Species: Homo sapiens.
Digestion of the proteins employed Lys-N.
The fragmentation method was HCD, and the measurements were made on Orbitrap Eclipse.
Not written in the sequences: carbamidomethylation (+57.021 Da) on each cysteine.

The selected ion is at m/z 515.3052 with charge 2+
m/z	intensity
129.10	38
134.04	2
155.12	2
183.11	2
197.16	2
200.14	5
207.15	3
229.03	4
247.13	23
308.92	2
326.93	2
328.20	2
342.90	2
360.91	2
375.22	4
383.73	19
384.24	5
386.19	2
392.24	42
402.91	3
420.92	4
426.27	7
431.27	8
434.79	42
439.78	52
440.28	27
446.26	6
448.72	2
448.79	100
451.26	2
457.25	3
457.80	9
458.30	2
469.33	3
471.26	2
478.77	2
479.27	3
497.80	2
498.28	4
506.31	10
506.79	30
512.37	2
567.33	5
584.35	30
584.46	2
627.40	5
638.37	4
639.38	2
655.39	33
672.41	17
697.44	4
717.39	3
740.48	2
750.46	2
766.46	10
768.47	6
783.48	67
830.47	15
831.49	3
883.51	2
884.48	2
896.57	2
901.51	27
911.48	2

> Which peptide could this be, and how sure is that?
KALRDAKLD, 99%

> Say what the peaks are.
134.04 y1 +D | 247.13 y2 +L | 375.22 y3 +K | 446.26 y4 +A | 717.39 y6 +RD | 830.47 y7 +L | 901.51 y8 +A | 451.26 y8++ | 200.14 b2 +KA | 469.33 b4 +LR | 584.35 b5 +D | 655.39 b6 +A | 328.20 b6++ | 783.48 b7 +K | 392.24 b7++ | 896.57 b8 +L | 448.79 b8++ | 883.51 y8-H2O | 884.48 y8-NH3 | 183.11 b2-NH3 | 567.33 b5-NH3 | 638.37 b6-NH3 | 766.46 b7-NH3 | 383.73 b7-NH3++ | 439.78 b8-H2O++ | 440.28 b8-NH3++ | 627.40 a6 | 506.79 parent-NH3++ | 471.26 int. RDAK